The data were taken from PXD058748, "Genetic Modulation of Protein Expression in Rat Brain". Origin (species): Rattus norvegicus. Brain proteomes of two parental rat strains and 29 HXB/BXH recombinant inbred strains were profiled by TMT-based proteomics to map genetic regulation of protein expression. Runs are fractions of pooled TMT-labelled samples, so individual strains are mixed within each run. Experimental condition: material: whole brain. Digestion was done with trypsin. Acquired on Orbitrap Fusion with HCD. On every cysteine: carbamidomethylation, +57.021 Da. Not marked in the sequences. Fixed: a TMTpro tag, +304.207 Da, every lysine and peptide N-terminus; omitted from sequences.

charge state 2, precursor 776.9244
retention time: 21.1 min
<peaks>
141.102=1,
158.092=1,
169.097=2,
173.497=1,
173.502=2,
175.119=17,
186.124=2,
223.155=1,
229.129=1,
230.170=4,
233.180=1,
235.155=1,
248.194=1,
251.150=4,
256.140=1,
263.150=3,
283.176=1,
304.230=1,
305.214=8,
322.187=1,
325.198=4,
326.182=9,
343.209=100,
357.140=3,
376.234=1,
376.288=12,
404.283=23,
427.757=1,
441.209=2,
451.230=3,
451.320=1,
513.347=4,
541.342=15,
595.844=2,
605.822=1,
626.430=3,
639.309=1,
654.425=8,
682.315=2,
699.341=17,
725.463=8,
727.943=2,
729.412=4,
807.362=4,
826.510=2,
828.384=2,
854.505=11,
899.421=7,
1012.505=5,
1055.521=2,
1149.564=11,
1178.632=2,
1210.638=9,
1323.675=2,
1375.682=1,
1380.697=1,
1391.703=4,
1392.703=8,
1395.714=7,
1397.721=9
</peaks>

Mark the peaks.
- y1, 175.12
- y3, 343.21
- y7, 699.34
- y8, 828.38
- y9, 899.42
- y10, 1012.51
- y11, 1149.56
- b1, 404.28
- b2, 541.34
- b3, 654.43
- b4, 725.46
- b5, 854.51
- b9, 1210.64
- b9 2+, 605.82
- y1-NH3, 158.09
- y2-NH3, 229.13
- y3-H2O, 325.20
- y3-NH3, 326.18
- y4-NH3, 441.21
- y7-NH3, 682.32
- a1, 376.29
- a2, 513.35
- a3, 626.43
- a5, 826.51
- internal PA-CO, 141.10
- internal PA, 169.10
- internal HL-CO, 223.16
- internal HL, 251.15
- internal HLA, 322.19
- internal PSGD, 357.14
- internal HLAE, 451.23
- intact tag, 305.21

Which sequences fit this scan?
VHLAEPSGDPAR
How sure: firm, 99%

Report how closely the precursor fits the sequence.
Using the theoretical m/z of 776.9238, one obtains an error of +0.8 ppm.

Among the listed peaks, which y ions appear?
y1, y3, y7, y8, y9, y10 and y11.